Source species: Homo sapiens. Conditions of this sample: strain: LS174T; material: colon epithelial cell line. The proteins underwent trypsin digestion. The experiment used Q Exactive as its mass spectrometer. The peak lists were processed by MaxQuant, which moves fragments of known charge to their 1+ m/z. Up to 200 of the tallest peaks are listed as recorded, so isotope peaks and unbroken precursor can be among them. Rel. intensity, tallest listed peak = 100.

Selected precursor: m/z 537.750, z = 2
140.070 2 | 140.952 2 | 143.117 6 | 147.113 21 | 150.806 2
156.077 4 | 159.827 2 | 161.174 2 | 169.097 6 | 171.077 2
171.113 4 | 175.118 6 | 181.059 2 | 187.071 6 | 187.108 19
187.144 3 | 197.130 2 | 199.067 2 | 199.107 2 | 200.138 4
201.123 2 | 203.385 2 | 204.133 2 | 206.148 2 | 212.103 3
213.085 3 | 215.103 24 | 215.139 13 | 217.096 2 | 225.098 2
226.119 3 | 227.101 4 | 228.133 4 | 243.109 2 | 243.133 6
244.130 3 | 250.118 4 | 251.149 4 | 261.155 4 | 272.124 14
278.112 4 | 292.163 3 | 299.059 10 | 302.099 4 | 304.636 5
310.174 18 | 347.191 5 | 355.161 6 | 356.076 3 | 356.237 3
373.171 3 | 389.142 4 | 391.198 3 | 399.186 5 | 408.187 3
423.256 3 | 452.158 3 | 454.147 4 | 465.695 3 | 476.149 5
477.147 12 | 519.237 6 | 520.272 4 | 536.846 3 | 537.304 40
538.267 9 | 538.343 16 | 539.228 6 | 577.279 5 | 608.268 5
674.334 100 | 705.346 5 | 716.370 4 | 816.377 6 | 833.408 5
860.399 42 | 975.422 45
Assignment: VDGEPTEAEK
Assignment confidence: high, 99%
Intensity explained: 50% | Species: Homo sapiens | Cleavage: one end was not made by the enzyme
Interpreted peaks: {"147.113": "y1", "171.113": "int(PT-CO)", "187.071": "int(GE)", "187.108": "a2", "199.107": "int(PT)", "215.103": "b2", "227.101": "int(EP)", "244.130": "a3", "272.124": "b3", "302.099": "int(DGE)", "347.191": "y3", "399.186": "int(PTEA)", "577.279": "y5", "674.334": "y6", "860.399": "y8", "975.422": "y9"}